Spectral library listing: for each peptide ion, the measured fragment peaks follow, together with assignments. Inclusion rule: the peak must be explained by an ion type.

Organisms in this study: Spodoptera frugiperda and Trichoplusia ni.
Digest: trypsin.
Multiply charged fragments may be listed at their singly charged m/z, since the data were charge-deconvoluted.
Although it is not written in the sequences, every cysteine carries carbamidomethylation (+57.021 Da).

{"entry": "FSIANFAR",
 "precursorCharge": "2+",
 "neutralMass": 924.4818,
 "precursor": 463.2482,
 "peaks": {"120.081": [100, "imm. F"], "157.134": [4, "int IA-CO"], "158.092": [3, "y1-NH3"], "173.128": [9, "int SI-CO"], "175.119": [15, "y1"], "185.128": [4, "int IA"], "186.087": [4, "int AN"], "201.123": [3, "int SI"], "207.113": [26, "a2"], "217.097": [6, "b2-H2O"], "229.130": [3, "y2-NH3"], "234.124": [2, "int NF-CO"], "235.107": [12, "b2"], "246.156": [3, "y2"], "262.118": [3, "int NF"], "330.181": [4, "b3-H2O"], "333.156": [6, "int ANF"], "376.197": [4, "y3-NH3"], "393.224": [7, "y3"], "490.239": [4, "y4-NH3"], "507.266": [17, "y4"], "561.277": [3, "y5-NH3"], "578.304": [49, "y5"], "691.388": [29, "y6"], "760.405": [4, "y7-H2O"], "778.419": [31, "y7"]}}
Est. probability: 99%

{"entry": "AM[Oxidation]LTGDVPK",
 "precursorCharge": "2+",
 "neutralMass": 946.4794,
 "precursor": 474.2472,
 "peaks": {"129.102": [22, "y1-H2O"], "130.086": [7, "y1-NH3"], "147.113": [18, "y1"], "155.081": [18, "b2-CH4SO"], "219.080": [34, "b2"], "226.155": [21, "y2-H2O"], "244.166": [100, "y2"], "258.143": [3, "y5++"], "268.165": [4, "b3-CH4SO"], "272.125": [2, "int GDV"], "274.103": [14, "int TGD"], "332.164": [2, "b3"], "343.234": [13, "y3"], "369.175": [3, "int GDVP"], "373.171": [7, "int TGDV"], "387.187": [13, "int LTGD"], "440.253": [2, "y4-H2O"], "458.261": [9, "y4"], "515.282": [10, "y5"], "541.263": [5, "b6-CH4SO"], "598.320": [2, "y6-H2O"], "616.330": [19, "y6"], "640.329": [7, "b7-CH4SO"], "711.404": [3, "y7-H2O"], "729.414": [25, "y7"], "812.451": [6, "y8-CH4SO"]}}
Est. probability: 99%

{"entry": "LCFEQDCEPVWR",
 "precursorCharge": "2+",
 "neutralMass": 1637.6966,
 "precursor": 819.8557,
 "peaks": {"120.081": [66, "imm. F"], "133.043": [14, "imm. C(cam)"], "158.092": [37, "y1-NH3"], "159.093": [8, "imm. W"], "169.134": [5, "int PV-CO"], "175.119": [58, "y1"], "197.128": [4, "int PV"], "244.094": [5, "int QD"], "246.127": [24, "a2"], "249.123": [12, "int FE-CO"], "274.122": [91, "b2"], "277.118": [17, "int FE"], "280.111": [36, "int CF-CO"], "290.079": [9, "int CE"], "308.107": [16, "int CF"], "344.171": [11, "y2-NH3"], "361.199": [28, "y2"], "405.177": [5, "int FEQ"], "421.192": [12, "b3"], "437.149": [16, "int CFE"], "460.269": [5, "y3"], "540.294": [15, "y4-NH3"], "557.320": [100, "y4"], "686.363": [15, "y5"], "846.391": [66, "y6"], "961.419": [55, "y7"], "1071.465": [10, "y8-H2O"], "1072.454": [29, "y8-NH3"], "1089.478": [57, "y8"], "1200.508": [16, "y9-H2O"], "1218.521": [57, "y9"], "1365.589": [86, "y10"]}}
Est. probability: 99%